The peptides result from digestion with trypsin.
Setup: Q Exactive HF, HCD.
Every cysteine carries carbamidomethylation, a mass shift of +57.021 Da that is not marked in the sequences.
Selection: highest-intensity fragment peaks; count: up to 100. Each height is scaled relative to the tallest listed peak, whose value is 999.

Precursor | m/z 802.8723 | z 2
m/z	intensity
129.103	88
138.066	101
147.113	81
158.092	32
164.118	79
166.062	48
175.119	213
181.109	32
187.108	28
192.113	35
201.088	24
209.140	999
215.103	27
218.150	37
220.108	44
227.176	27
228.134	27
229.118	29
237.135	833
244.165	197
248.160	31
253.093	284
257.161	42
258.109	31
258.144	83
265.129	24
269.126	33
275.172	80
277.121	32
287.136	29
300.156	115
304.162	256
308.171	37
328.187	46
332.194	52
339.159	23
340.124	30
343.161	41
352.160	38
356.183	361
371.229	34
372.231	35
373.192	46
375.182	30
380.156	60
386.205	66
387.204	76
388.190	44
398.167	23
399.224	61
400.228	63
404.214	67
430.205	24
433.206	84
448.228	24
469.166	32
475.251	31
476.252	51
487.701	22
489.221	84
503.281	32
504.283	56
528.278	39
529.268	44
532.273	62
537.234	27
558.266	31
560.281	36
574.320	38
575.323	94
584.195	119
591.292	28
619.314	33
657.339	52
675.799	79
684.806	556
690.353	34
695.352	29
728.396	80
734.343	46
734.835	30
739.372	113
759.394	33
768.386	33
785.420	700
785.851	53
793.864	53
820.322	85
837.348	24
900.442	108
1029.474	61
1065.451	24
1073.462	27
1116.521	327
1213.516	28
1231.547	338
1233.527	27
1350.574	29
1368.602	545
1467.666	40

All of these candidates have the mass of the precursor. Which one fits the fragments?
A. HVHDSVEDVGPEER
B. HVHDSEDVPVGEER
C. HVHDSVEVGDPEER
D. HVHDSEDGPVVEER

Option D, HVHDSEDGPVVEER.

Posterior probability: 0.99
Annotation:
a2	209.140
b2	237.135
y7	785.420
y12^2	684.806
y12	1368.602
b3-H2O	356.183
y11	1231.547
y10	1116.521
internal HD	253.093
y2	304.162
y1	175.119
y8	900.442
b7	820.322
y3	433.206
b4	489.221
y6	728.396
y12-H2O^2	675.799
y4	532.273
y9	1029.474
p-H2O^2	793.864
y13^2	734.343
internal VVE	328.187
y13	1467.666
internal VHD	352.160
y7-NH3	768.386
y1-NH3	158.092
internal HDSE	469.166
internal HDS	340.124
y2-NH3	287.136
y12-H2O	1350.574
internal VE	229.118
y11-H2O	1213.516
b10	1073.462
b10^2	537.234
b9^2	487.701